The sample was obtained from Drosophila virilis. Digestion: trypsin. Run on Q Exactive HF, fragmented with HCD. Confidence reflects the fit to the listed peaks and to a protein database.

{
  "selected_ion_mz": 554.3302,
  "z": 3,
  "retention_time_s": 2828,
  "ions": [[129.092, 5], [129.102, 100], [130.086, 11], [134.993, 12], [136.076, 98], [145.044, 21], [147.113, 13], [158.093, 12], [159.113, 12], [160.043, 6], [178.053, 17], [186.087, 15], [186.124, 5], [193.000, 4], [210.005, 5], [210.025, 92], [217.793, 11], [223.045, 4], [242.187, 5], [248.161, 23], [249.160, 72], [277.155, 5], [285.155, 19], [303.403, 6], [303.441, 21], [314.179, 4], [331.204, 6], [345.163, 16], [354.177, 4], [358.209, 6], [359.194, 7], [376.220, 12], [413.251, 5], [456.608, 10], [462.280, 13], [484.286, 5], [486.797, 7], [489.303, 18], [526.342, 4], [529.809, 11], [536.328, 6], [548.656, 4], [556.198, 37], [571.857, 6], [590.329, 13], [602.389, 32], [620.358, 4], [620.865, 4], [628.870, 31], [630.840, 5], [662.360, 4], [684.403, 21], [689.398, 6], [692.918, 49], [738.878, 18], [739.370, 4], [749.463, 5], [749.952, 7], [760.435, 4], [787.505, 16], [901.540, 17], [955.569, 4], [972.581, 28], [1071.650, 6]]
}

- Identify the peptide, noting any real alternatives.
  YLKNAVANGKLIQTK
Posterior probability: 99%

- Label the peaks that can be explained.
  129.102 -> y1-H2O, 130.086 -> y1-NH3, 136.076 -> imm. Y, 147.113 -> y1, 158.093 -> internal-NA-CO, 186.087 -> internal-NA, 186.124 -> internal-GK, 242.187 -> internal-LK, 248.161 -> y2, 249.160 -> a2, 277.155 -> b2, 285.155 -> internal-NAV, 358.209 -> y3-H2O, 359.194 -> y3-NH3, 376.220 -> y3, 413.251 -> internal-KNAV, 462.280 -> y13+++, 486.797 -> y9++, 489.303 -> y4, 536.328 -> y10++, 548.656 -> precursor-NH3+++, 590.329 -> b5, 602.389 -> y5, 620.358 -> y12-NH3++, 620.865 -> y12-NH3++ M+1, 628.870 -> y12++, 684.403 -> y13-NH3++, 689.398 -> b6, 692.918 -> y13++, 749.463 -> y14++, 760.435 -> b7, 787.505 -> y7, 901.540 -> y8, 972.581 -> y9, 1071.650 -> y10